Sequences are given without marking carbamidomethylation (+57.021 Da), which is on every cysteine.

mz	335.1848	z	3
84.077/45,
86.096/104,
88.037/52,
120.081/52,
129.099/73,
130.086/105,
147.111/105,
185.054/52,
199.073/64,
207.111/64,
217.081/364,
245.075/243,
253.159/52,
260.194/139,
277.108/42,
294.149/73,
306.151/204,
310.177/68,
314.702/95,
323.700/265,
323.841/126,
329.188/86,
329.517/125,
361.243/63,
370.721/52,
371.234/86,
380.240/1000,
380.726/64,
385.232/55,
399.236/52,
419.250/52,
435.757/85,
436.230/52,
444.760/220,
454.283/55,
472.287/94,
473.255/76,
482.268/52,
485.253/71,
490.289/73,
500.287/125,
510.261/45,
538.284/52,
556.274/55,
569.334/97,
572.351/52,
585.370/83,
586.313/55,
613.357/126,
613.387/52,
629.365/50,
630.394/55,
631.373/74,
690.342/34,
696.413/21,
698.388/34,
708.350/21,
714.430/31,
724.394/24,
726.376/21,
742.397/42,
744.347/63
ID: DELRETLK
ID confidence: 99%
Mods: none | Precursor mass error: -2.0 ppm | Protein: Alanine--tRNA ligase, cytoplasmic (AARS1, P49588) | Protein's organism: Homo sapiens | Precursor neutral mass: 1002.533 Da | Order taken from the database: none
Fragment assignments:
m/z 147.111: y1+
m/z 260.194: y2+
m/z 361.243: y3+
m/z 490.289: y4+
m/z 323.700: y5++
m/z 380.240: y6++
m/z 444.760: y7++
m/z 245.075: b2+
m/z 744.347: b6+
m/z 130.086: y1-NH3+
m/z 473.255: y4-NH3+
m/z 629.365: y5-NH3+
m/z 371.234: y6-H2O++
m/z 435.757: y7-H2O++
m/z 217.081: a2+
m/z 329.188: parent-H2O+++
m/z 399.236: int ELR
m/z 86.096: L/I immonium

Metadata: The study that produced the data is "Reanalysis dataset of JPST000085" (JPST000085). Derived from Homo sapiens. Enzymatic digestion was performed using trypsin. The mass spectrometer used for acquisition was TripleTOF 5600.